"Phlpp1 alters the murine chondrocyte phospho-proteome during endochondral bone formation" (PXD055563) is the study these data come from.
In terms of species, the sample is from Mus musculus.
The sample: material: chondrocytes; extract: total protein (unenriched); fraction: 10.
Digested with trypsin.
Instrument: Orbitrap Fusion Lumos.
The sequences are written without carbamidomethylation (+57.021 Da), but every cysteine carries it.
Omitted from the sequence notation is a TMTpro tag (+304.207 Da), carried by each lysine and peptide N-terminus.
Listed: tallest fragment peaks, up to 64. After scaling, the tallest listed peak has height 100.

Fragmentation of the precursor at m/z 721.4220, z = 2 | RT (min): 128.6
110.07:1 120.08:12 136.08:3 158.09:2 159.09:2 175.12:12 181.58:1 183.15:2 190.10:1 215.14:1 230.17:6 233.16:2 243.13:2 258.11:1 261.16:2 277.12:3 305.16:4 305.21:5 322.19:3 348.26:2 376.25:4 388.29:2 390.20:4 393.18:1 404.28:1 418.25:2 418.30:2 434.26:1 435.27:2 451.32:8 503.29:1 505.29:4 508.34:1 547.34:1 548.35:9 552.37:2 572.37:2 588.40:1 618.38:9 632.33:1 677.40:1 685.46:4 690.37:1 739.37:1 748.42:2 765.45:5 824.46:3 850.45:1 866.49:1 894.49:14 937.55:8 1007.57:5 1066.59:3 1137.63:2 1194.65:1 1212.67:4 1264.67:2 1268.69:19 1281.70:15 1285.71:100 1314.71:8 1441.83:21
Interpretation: AELFELLFR 0.99
Backbone bonds with an ion: 8 of 8; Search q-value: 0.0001; Organism: Mus musculus; Observed mass: 1440.829 Da
Explained peaks: {"imm. F": 120.08, "y1-NH3": 158.09, "y1": 175.12, "y2-NH3": 305.16, "tag ion": 305.21, "y2": 322.19, "a1": 348.26, "b1": 376.25, "int(ELF)": 390.20, "y3-NH3": 418.25, "y3": 435.27, "int(LFEL)": 503.29, "b2": 505.29, "y4": 548.35, "b3": 618.38, "y5": 677.40, "b4": 765.45, "y6": 824.46, "a5": 866.49, "b5": 894.49, "y7": 937.55, "b6": 1007.57, "y8": 1066.59, "precursor": 1441.83}